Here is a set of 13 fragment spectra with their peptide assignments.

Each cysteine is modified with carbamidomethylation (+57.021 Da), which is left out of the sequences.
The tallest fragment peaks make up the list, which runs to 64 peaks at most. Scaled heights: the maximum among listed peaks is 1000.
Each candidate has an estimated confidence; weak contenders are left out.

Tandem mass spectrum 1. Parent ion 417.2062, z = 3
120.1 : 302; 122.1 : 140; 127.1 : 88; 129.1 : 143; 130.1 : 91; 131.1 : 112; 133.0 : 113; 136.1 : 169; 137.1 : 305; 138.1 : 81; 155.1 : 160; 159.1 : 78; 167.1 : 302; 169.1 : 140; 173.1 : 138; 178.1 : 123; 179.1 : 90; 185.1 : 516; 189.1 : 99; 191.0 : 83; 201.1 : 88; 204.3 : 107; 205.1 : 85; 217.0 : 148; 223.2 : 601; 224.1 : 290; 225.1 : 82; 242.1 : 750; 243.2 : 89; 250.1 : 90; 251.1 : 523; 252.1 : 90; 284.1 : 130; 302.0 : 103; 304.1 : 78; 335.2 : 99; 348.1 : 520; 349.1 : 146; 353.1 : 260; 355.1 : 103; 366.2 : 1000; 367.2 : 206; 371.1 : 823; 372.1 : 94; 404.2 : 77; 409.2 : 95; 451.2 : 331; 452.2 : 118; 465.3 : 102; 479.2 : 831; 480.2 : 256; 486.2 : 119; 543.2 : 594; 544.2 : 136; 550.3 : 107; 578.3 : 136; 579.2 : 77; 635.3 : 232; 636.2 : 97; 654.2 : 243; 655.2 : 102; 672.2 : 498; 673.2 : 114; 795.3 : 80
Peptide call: HIDLVEGDEGR[Label:13C(6)15N(4)] - confident
Chemical formula: C45[13C]6H82N12[15N]4O20; Residues whose order the peaks leave open: H1-I2
Matched peaks: 167.1 [y1-H2O+], 185.1 [y1+], 223.2 [a2+], 242.1 [y2+], 251.1 [b2+], 348.1 [b3-H2O+], 353.1 [y3-H2O+], 366.2 [b3+], 367.2 [b3+ M+1], 371.1 [y3+], 372.1 [y3+ M+1], 479.2 [b4+], 480.2 [b4+ M+1], 486.2 [y4+], 543.2 [y5+], 544.2 [y5+ M+1], 578.3 [b5+], 672.2 [y6+], 673.2 [y6+ M+1]

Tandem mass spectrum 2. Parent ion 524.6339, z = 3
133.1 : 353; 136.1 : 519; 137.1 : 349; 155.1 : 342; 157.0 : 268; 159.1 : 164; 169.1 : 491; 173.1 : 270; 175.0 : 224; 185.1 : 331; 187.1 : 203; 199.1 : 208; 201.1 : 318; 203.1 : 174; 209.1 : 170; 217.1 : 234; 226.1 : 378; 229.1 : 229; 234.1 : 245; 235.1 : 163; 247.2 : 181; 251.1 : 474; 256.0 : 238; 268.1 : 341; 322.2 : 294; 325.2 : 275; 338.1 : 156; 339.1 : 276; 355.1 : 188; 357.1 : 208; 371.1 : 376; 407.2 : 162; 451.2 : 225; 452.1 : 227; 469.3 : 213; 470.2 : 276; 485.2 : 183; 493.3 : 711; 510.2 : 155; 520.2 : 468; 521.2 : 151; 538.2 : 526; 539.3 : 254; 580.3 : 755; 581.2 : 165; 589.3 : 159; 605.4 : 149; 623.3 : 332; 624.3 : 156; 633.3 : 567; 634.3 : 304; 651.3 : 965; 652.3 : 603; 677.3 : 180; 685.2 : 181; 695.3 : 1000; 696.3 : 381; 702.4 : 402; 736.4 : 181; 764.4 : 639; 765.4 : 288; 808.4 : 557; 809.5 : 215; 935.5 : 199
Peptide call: IHAESLLLDSPAVAK[Label:13C(6)15N(2)] - confident
Chemical formula: C64[13C]6H118N16[15N]2O22; Residues whose order the peaks leave open: I1-H2, P11-A12
Matched peaks: 155.1 [y1+], 209.1 [y2-NH3+], 226.1 [y2+], 247.2 [y5++], 251.1 [b2+], 322.2 [b3+], 325.2 [y3+], 451.2 [b4+], 493.3 [y5+], 510.2 [a5+], 520.2 [b5-H2O+], 521.2 [b5-H2O+ M+1], 538.2 [b5+], 539.3 [b5+ M+1], 580.3 [y6+], 581.2 [y6+ M+1], 633.3 [b6-H2O+], 634.3 [b6-H2O+ M+1], 651.3 [b6+], 695.3 [y7+], 696.3 [y7+ M+1], 764.4 [b7+], 765.4 [b7+ M+1], 808.4 [y8+], 809.5 [y8+ M+1]

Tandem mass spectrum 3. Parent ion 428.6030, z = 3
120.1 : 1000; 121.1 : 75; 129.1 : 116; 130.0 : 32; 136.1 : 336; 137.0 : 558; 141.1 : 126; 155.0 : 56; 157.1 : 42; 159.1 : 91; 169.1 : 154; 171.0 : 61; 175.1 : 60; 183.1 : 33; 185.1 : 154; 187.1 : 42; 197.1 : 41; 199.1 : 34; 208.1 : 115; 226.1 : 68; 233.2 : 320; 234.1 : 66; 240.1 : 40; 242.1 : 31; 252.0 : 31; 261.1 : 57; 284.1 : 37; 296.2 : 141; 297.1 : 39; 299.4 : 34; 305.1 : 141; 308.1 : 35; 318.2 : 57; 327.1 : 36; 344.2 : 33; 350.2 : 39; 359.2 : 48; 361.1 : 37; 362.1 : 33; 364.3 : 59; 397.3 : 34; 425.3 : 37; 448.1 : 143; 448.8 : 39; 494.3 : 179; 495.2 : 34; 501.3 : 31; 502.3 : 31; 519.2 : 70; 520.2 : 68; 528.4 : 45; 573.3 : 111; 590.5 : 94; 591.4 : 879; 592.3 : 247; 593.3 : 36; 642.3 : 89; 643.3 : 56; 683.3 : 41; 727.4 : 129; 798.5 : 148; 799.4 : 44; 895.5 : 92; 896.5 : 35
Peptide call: FLGAPAK[Label:13C(6)15N(2)]PPLVR[Label:13C(6)15N(4)] - confident
Chemical formula: C49[13C]12H100N10[15N]6O13; Residues whose order the peaks leave open: F1-L2
Matched peaks: 120.1 [imm(F)], 185.1 [y1+], 199.1 [y3++], 233.2 [a2+], 261.1 [b2+], 284.1 [y2+], 296.2 [y5++], 318.2 [b3+], 364.3 [y6++], 397.3 [y3+], 448.1 [y8++], 494.3 [y4+], 495.2 [y4+ M+1], 573.3 [y5-H2O+], 591.4 [y5+], 592.3 [y5+ M+1], 727.4 [y6+], 798.5 [y7+], 799.4 [y7+ M+1], 895.5 [y8+], 896.5 [y8+ M+1]

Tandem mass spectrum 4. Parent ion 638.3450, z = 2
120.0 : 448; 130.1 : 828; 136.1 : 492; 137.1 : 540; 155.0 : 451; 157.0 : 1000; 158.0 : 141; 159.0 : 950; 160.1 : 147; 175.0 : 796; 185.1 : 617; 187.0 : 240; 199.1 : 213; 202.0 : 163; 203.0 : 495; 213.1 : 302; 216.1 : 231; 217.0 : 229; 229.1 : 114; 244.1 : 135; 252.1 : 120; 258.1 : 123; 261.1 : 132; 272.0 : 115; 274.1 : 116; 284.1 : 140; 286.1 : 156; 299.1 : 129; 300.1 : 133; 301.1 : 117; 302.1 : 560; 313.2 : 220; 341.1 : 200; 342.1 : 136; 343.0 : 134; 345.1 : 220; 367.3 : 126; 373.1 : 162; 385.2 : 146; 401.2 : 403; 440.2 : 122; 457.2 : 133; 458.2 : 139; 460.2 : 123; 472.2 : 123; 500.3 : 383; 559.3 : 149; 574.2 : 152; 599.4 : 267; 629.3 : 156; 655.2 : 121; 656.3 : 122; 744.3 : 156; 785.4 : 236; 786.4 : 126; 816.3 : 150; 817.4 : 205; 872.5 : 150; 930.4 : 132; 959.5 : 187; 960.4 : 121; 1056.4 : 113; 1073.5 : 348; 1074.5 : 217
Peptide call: TTNSSWVVVFK[Label:13C(6)15N(2)] - confident
Chemical formula: C53[13C]6H90N12[15N]2O17; Residues whose order the peaks leave open: none
Matched peaks: 120.0 [imm(F)], 137.1 [y1-H2O+], 155.0 [y1+], 159.0 [imm(W)], 175.0 [a2+], 185.1 [b2-H2O+], 203.0 [b2+], 284.1 [y2-H2O+], 299.1 [b3-H2O+], 300.1 [b3-NH3+], 302.1 [y2+], 401.2 [y3+], 500.3 [y4+], 599.4 [y5+], 629.3 [p-H2O++], 785.4 [y6+], 786.4 [y6+ M+1], 872.5 [y7+], 959.5 [y8+], 960.4 [y8+ M+1], 1073.5 [y9+], 1074.5 [y9+ M+1]

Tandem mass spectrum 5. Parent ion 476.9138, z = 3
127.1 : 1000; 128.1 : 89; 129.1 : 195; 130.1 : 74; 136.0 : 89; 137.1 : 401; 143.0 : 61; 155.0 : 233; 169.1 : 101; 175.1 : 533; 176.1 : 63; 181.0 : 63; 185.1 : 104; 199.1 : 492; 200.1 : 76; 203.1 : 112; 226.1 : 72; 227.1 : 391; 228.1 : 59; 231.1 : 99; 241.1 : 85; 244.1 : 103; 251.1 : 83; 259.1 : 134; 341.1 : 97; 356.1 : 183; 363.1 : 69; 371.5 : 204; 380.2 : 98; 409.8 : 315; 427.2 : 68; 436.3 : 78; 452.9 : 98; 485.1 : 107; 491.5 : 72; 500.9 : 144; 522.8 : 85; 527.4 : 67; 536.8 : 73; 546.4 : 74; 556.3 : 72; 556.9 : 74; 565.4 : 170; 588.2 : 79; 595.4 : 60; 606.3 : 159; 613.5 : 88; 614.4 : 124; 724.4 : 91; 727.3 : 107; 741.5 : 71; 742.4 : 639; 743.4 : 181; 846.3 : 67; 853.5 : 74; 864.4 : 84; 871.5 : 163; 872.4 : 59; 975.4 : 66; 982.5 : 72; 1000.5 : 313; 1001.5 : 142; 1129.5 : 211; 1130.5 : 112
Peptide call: AMPEEEPVR[Label:13C(6)15N(4)]GPAK[Label:13C(6)15N(2)] - confident
Chemical formula: C48[13C]12H99N11[15N]6O20S; Residues whose order the peaks leave open: A1-M2, P7-V8, G10-P11
Matched peaks: 137.1 [y1-H2O+], 155.0 [y1+], 175.1 [a2+], 203.1 [b2+], 226.1 [y2+], 380.2 [y4+], 409.8 [y11+++], 427.2 [y8-H2O++], 436.3 [y8++], 500.9 [y9++], 546.4 [y5+], 556.3 [y10-H2O++], 565.4 [y10++], 742.4 [y7+], 743.4 [y7+ M+1], 853.5 [y8-H2O+], 871.5 [y8+], 872.4 [y8+ M+1], 982.5 [y9-H2O+], 1000.5 [y9+], 1001.5 [y9+ M+1], 1129.5 [y10+], 1130.5 [y10+ M+1]

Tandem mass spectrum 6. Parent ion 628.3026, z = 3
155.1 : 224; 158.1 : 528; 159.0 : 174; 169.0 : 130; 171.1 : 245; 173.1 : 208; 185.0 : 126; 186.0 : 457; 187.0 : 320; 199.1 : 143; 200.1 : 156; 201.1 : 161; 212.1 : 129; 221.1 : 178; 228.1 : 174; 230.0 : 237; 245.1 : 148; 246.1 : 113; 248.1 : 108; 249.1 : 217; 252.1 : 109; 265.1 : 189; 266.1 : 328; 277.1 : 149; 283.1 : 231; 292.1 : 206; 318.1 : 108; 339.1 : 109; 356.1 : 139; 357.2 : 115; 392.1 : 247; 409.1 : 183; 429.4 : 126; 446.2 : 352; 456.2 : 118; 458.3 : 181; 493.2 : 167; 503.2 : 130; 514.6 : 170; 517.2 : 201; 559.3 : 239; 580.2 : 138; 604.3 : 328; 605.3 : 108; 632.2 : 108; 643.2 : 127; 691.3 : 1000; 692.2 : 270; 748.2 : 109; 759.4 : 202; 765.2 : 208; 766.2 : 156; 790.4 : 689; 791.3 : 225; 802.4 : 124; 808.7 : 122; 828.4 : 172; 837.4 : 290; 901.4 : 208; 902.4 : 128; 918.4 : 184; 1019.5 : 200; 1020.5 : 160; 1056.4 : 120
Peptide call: NASTFEDVTQVSSAYQK[Label:13C(6)15N(2)] - confident
Chemical formula: C74[13C]6H123N19[15N]2O31; Residues whose order the peaks leave open: N1-A2, S3-D7
Matched peaks: 155.1 [y1+], 158.1 [a2+], 169.0 [b2-NH3+], 186.0 [b2+], 245.1 [a3+], 265.1 [y2-H2O+], 266.1 [y2-NH3+], 283.1 [y2+], 356.1 [b4-H2O+], 446.2 [y3+], 493.2 [a5+], 503.2 [b5-H2O+], 517.2 [y4+], 604.3 [y5+], 605.3 [y5+ M+1], 632.2 [b6-H2O+], 691.3 [y6+], 692.2 [y6+ M+1], 748.2 [b7-NH3+], 765.2 [b7+], 790.4 [y7+], 791.3 [y7+ M+1], 901.4 [y8-NH3+], 902.4 [y8-NH3+ M+1], 918.4 [y8+], 1019.5 [y9+], 1020.5 [y9+ M+1]

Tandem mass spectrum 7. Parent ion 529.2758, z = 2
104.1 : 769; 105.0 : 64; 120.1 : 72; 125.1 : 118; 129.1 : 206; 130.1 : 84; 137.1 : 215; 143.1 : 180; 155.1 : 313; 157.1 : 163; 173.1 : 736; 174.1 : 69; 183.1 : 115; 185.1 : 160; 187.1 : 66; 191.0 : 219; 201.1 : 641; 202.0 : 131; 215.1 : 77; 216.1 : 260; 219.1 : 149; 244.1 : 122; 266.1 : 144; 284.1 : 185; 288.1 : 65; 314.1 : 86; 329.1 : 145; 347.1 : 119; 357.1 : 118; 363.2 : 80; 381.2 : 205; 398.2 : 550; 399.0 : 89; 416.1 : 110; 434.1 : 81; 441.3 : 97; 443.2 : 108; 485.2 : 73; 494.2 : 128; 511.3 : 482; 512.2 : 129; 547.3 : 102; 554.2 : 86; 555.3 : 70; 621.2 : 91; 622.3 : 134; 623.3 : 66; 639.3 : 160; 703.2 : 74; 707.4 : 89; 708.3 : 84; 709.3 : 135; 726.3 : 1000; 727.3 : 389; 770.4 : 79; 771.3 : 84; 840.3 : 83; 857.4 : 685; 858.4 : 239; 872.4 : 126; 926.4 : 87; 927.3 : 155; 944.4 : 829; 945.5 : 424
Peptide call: LSMSQLNEK[Label:13C(6)15N(2)] - confident
Chemical formula: C37[13C]6H76N10[15N]2O16S; Residues whose order the peaks leave open: none
Matched peaks: 104.1 [imm(M)], 137.1 [y1-H2O+], 155.1 [y1+], 173.1 [a2+], 183.1 [b2-H2O+], 201.1 [b2+], 266.1 [y2-H2O+], 284.1 [y2+], 314.1 [b3-H2O+], 381.2 [y3-NH3+], 398.2 [y3+], 399.0 [y3+ M+1], 494.2 [y4-NH3+], 511.3 [y4+], 512.2 [y4+ M+1], 547.3 [b5+], 622.3 [y5-NH3+], 623.3 [y5-NH3+ M+1], 639.3 [y5+], 726.3 [y6+], 727.3 [y6+ M+1], 857.4 [y7+], 858.4 [y7+ M+1], 926.4 [y8-H2O+], 927.3 [y8-NH3+], 944.4 [y8+], 945.5 [y8+ M+1]

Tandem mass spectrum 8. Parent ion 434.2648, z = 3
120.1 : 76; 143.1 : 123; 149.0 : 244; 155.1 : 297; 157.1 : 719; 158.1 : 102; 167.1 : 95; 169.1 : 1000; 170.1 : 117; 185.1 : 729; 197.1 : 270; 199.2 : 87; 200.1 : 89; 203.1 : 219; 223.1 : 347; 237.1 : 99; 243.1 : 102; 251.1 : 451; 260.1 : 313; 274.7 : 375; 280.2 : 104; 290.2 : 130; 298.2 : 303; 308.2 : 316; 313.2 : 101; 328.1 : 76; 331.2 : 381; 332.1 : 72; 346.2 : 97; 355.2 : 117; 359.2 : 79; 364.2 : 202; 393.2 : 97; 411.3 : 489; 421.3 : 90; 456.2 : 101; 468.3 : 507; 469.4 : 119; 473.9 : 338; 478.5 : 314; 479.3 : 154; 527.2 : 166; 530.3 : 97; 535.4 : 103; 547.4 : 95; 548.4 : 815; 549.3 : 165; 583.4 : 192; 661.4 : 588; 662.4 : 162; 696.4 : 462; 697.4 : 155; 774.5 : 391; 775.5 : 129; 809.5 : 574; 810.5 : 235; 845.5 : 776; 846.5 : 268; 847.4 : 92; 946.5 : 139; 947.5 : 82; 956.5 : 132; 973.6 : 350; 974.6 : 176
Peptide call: PVMQALLHIIR[Label:13C(6)15N(4)] - confident
Chemical formula: C53[13C]6H103N13[15N]4O13S; Residues whose order the peaks leave open: P1-V2
Matched peaks: 167.1 [y1-H2O+], 169.1 [a2+], 185.1 [y1+], 197.1 [b2+], 274.7 [y4++], 280.2 [y2-H2O+], 298.2 [y2+], 328.1 [b3+], 331.2 [y5++], 393.2 [y3-H2O+], 411.3 [y3+], 456.2 [b4+], 527.2 [b5+], 530.3 [y4-H2O+], 548.4 [y4+], 549.3 [y4+ M+1], 661.4 [y5+], 662.4 [y5+ M+1], 774.5 [y6+], 775.5 [y6+ M+1], 845.5 [y7+], 846.5 [y7+ M+1], 956.5 [y8-NH3+], 973.6 [y8+], 974.6 [y8+ M+1]

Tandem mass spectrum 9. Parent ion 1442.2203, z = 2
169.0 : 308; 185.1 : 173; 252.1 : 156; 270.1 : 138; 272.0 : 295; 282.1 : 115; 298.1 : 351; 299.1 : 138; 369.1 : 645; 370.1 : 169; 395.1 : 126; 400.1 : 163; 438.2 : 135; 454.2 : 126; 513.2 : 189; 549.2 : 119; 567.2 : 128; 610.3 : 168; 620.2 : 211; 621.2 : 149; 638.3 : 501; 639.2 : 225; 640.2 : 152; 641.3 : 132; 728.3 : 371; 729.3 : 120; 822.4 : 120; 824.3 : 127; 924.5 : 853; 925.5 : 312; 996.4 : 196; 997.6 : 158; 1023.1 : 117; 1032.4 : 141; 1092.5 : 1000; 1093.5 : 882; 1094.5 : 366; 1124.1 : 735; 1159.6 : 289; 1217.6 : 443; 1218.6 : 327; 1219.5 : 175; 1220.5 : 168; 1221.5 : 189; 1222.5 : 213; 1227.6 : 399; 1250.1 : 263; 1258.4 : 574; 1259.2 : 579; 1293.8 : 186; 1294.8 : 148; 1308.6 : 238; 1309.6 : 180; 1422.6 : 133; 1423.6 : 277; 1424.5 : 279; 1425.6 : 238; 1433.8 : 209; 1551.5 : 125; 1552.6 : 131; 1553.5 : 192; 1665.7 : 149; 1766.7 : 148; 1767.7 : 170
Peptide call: PAEAPTAPSPAQTLENSEPAPVSQLQSR[Label:13C(6)15N(4)] - confident
Chemical formula: C116[13C]6H197N31[15N]4O45; Residues whose order the peaks leave open: P1-A2, P5-T6, P8-S9, P10-E15, P19-A20, P21-V22
Matched peaks: 169.0 [b2+], 185.1 [y1+], 270.1 [a3+], 272.0 [y2+], 298.1 [b3+], 369.1 [b4+], 370.1 [b4+ M+1], 400.1 [y3+], 438.2 [a5+], 513.2 [y4+], 549.2 [b6-H2O+], 567.2 [b6+], 610.3 [a7+], 620.2 [b7-H2O+], 638.3 [b7+], 639.2 [b7+ M+1], 641.3 [y5+], 728.3 [y6+], 729.3 [y6+ M+1], 822.4 [b9+], 924.5 [y8+], 925.5 [y8+ M+1], 1092.5 [y10+], 1221.5 [y11+], 1258.4 [y24++], 1293.8 [y25++], 1308.6 [y12+], 1309.6 [y12+ M+1], 1422.6 [y13+]

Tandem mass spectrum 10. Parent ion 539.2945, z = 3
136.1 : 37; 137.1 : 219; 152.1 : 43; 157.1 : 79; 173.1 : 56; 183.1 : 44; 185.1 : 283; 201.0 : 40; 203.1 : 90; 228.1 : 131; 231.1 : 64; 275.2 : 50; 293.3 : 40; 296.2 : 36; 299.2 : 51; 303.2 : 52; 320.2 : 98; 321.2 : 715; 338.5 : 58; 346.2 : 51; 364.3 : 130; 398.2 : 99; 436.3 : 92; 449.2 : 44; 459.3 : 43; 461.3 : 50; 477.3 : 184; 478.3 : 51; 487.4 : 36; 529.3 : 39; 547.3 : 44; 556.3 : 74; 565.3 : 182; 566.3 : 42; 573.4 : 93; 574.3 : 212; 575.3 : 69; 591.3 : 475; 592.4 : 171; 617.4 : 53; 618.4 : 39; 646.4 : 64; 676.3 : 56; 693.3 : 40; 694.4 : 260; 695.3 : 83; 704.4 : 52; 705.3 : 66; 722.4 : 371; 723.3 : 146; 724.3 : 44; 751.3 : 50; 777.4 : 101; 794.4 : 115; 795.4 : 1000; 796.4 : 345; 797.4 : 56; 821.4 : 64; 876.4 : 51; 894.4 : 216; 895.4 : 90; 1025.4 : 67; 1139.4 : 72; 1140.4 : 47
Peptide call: K[Label:13C(6)15N(2)]GVAINMVTEEDK[Label:13C(6)15N(2)]R[Label:13C(6)15N(4)] - confident
Chemical formula: C48[13C]18H116N12[15N]8O23S; Residues whose order the peaks leave open: K1-V3
Matched peaks: 185.1 [y1+], 275.2 [b3-H2O+], 293.3 [b3+], 296.2 [b6++], 303.2 [y2-H2O+], 321.2 [y2+], 346.2 [b4-H2O+], 364.3 [b4+], 398.2 [y6++], 436.3 [y3+], 459.3 [b5-H2O+], 477.3 [b5+], 478.3 [b5+ M+1], 547.3 [y4-H2O+], 565.3 [y4+], 566.3 [y4+ M+1], 573.4 [b6-H2O+], 574.3 [b6-NH3+], 575.3 [b6-NH3+ M+1], 591.3 [b6+], 592.4 [b6+ M+1], 676.3 [y5-H2O+], 694.4 [y5+], 695.3 [y5+ M+1], 704.4 [b7-H2O+], 722.4 [b7+], 723.3 [b7+ M+1], 777.4 [y6-H2O+], 795.4 [y6+], 796.4 [y6+ M+1], 821.4 [b8+], 876.4 [y7-H2O+], 894.4 [y7+], 895.4 [y7+ M+1], 1025.4 [y8+], 1139.4 [y9+], 1140.4 [y9+ M+1]

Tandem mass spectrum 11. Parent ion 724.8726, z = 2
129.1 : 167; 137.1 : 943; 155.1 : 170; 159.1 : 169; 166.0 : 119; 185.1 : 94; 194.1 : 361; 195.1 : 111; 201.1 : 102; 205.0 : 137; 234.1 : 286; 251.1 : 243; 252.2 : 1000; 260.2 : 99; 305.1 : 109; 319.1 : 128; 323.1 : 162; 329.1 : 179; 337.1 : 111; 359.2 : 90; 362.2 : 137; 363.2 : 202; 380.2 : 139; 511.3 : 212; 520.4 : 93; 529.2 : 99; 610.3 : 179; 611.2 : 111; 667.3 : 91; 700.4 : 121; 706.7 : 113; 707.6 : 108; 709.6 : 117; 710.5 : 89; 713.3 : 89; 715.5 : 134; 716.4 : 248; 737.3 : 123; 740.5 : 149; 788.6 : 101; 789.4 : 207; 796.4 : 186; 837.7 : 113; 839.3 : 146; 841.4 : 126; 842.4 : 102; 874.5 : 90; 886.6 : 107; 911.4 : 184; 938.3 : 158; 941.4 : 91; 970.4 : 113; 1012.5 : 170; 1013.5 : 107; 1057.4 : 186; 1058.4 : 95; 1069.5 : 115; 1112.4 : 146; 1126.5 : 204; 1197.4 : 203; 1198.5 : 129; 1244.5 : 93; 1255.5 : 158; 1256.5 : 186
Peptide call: GK[Label:13C(6)15N(2)]ENTDSVVMQPK[Label:13C(6)15N(2)] - confident
Chemical formula: C47[13C]12H101N13[15N]4O22S; Residues whose order the peaks leave open: G1-K2, S7-V8
Matched peaks: 137.1 [y1-H2O+], 155.1 [y1+], 166.0 [a2+], 194.1 [b2+], 234.1 [y2-H2O+], 252.2 [y2+], 305.1 [b3-H2O+], 323.1 [b3+], 362.2 [y3-H2O+], 363.2 [y3-NH3+], 380.2 [y3+], 511.3 [y4+], 610.3 [y5+], 796.4 [y7+], 839.3 [b8+], 911.4 [y8+], 938.3 [b9+], 1012.5 [y9+], 1013.5 [y9+ M+1], 1069.5 [b10+], 1126.5 [y10+], 1197.4 [b11+], 1198.5 [b11+ M+1], 1255.5 [y11+]

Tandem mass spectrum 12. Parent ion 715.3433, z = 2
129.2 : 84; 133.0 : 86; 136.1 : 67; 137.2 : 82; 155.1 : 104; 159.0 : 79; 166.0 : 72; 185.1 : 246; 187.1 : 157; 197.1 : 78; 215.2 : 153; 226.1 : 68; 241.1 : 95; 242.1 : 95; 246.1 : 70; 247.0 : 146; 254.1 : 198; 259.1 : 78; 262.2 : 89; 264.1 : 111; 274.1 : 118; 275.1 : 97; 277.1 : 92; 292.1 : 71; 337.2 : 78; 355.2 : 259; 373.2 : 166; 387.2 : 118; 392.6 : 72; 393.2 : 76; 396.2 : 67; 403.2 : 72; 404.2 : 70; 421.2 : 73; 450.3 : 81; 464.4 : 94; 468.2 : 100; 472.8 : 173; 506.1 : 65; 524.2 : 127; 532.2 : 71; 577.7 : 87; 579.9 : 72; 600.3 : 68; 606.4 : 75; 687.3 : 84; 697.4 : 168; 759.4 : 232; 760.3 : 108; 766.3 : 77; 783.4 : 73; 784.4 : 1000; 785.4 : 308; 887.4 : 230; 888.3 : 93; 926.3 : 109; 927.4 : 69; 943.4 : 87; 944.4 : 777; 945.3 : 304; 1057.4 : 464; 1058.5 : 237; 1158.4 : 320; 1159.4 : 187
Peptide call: GTLTLCPYHSDR[Label:13C(6)15N(4)] - confident
Chemical formula: C54[13C]6H94N14[15N]4O20S; Residues whose order the peaks leave open: G1-T2, S10-D11
Matched peaks: 136.1 [imm(Y)], 159.0 [b2+], 185.1 [y1+], 254.1 [b3-H2O+], 355.2 [b4-H2O+], 373.2 [b4+], 387.2 [y3+], 393.2 [y6++], 468.2 [b5-H2O+], 472.8 [y7++], 506.1 [y4-H2O+], 524.2 [y4+], 579.9 [y9++], 687.3 [y5+], 766.3 [y6-H2O+], 784.4 [y6+], 785.4 [y6+ M+1], 926.3 [y7-H2O+], 944.4 [y7+], 945.3 [y7+ M+1], 1057.4 [y8+], 1058.5 [y8+ M+1], 1158.4 [y9+], 1159.4 [y9+ M+1]

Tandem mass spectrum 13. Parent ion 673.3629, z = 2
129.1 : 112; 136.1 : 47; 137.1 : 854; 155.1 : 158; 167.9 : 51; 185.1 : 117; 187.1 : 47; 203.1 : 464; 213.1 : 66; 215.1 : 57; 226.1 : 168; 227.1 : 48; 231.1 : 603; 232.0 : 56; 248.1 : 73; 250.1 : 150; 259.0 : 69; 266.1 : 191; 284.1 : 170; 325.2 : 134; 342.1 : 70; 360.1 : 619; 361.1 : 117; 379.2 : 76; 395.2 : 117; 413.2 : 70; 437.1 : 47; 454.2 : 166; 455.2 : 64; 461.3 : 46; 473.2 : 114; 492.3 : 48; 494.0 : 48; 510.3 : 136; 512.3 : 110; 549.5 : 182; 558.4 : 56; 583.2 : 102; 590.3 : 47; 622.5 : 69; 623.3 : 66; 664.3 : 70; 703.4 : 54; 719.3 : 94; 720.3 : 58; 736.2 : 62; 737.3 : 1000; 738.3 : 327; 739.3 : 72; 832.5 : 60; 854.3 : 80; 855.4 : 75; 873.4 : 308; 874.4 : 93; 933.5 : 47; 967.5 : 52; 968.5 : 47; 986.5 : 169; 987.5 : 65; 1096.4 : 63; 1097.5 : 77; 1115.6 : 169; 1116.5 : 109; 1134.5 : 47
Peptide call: TEELK[Label:13C(6)15N(2)]PQVEEK[Label:13C(6)15N(2)] - confident
Chemical formula: C45[13C]12H96N10[15N]4O22; Residues whose order the peaks leave open: T1-E2, P6-Q7
Matched peaks: 137.1 [y1-H2O+], 155.1 [y1+], 203.1 [a2+], 213.1 [b2-H2O+], 231.1 [b2+], 266.1 [y2-H2O+], 284.1 [y2+], 342.1 [b3-H2O+], 360.1 [b3+], 361.1 [b3+ M+1], 395.2 [y3-H2O+], 413.2 [y3+], 473.2 [b4+], 512.3 [y4+], 549.5 [y9-H2O++], 558.4 [y9++], 664.3 [p-H2O++], 719.3 [y6-H2O+], 737.3 [y6+], 738.3 [y6+ M+1], 873.4 [y7+], 874.4 [y7+ M+1], 933.5 [b8+], 986.5 [y8+], 987.5 [y8+ M+1], 1097.5 [y9-H2O+], 1115.6 [y9+], 1116.5 [y9+ M+1]

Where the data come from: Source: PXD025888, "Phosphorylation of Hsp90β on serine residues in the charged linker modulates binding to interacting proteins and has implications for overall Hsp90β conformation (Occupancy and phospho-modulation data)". Species sampled: Homo sapiens. The measurements were made on Orbitrap Fusion. Fragment tolerance: 0.5 m/z.